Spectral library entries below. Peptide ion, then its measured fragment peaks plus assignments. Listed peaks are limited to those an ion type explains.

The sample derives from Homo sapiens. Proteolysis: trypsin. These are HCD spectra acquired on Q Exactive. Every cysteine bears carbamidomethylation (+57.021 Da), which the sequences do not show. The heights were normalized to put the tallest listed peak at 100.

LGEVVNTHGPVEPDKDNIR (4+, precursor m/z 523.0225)
[143.118,21] a(2)
[171.113,75] b(2)
[175.119,28] y(1)
[286.140,57] GEV internal
[402.246,21] y(3)
[429.228,100] y(7)^2+
[517.271,22] y(4)
[564.289,18] y(15)^3+
[620.317,24] y(11)^2+
[645.364,21] y(5)
[688.850,71] y(12)^2+
[796.394,53] y(14)^2+
[845.926,78] y(15)^2+
[857.442,89] y(7)
Probability correct: 0.99